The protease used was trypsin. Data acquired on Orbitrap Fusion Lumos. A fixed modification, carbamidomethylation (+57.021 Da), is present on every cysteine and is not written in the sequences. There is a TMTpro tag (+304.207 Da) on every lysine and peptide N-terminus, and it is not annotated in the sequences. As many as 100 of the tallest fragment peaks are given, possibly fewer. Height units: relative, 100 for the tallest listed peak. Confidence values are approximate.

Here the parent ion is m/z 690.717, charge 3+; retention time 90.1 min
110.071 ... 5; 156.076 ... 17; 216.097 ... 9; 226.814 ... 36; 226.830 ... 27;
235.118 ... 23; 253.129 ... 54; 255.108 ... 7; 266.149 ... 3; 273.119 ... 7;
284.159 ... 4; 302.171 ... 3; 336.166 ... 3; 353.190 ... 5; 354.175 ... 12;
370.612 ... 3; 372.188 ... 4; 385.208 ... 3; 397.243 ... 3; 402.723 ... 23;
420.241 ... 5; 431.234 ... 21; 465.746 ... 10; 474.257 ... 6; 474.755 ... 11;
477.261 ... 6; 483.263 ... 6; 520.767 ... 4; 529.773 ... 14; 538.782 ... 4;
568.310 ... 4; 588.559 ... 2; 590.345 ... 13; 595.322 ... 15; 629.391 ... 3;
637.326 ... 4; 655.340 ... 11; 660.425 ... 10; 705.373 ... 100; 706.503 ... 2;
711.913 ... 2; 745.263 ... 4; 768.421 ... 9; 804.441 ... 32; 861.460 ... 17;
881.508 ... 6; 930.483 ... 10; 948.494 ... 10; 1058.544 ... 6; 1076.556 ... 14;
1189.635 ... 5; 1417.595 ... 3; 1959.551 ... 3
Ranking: {"DGLDVGSQLLLSTLTPH": "firm, 99%"}
Modified residues: only the fixed ones
Monoisotopic mass: 2069.1329 Da
Backbone bonds with an ion: 15 of 16
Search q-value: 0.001
Observed mass: 2069.129 Da
Order not shown by the fragments: T13-L14
Assigned peaks: immonium H 110.071, y1 156.076, internal SQ 216.097, y2-H2O 235.118, y2 253.129, internal GSQ-H2O 255.108, internal GSQ 273.119, internal LST-H2O 284.159, internal LST 302.171, y3-H2O 336.166, y3 354.175, internal VGSQ 372.188, internal GLDV 385.208, b1 420.241, b2 477.261, y5 568.310, b3 590.345, y6-H2O 637.326, y6 655.340, b4 705.373, y7 768.421, b5 804.441, b6 861.460, y8 881.508, b7-H2O 930.483, b7 948.494, b8-H2O 1058.544, b8 1076.556, b9 1189.635